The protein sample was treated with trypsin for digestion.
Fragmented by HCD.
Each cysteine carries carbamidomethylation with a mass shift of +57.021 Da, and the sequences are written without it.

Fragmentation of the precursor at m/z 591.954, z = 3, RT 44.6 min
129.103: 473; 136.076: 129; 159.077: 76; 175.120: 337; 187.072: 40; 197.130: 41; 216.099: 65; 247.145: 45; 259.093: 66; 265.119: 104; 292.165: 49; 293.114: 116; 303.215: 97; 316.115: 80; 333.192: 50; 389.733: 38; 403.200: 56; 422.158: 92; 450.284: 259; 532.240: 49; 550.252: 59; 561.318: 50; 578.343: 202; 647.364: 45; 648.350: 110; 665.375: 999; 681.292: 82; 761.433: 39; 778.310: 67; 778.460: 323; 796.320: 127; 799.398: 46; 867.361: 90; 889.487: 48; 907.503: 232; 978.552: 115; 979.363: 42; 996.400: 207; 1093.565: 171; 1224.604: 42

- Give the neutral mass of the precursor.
  Using (m/z − 1.00728) × 3, the mass is 1772.840 Da.

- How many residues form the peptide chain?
  14 residues.

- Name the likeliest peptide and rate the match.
  KYEEMN[+0.9840]AEISQFKR (0.99)

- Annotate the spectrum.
  y1 +R (175.120), y2 +K (303.215), y3 +F (450.284), y4 +Q (578.343), y5 +S (665.375), y5(2+) (333.192), y6 +I (778.460), y6(2+) (389.733), y7 +E (907.503), y9 +N[+0.9840]A (1093.565), y10 +M (1224.604), b2 +KY (292.165), b4 +EE (550.252), b5 +M (681.292), b6 +N[+0.9840] (796.320), b7 +A (867.361), b8 +E (996.400), y4-17 (561.318), y5-18 (647.364), y5-17 (648.350), y6-17 (761.433), y7-18 (889.487), b3-18 (403.200), b4-18 (532.240), b6-18 (778.310), N[+0.9840]A-28 internal (159.077), N[+0.9840]A internal (187.072), SQ internal (216.099), EE internal (259.093), YE-28 internal (265.119), YE internal (293.114), N[+0.9840]AE internal (316.115), YEE internal (422.158), imm(Y) (136.076)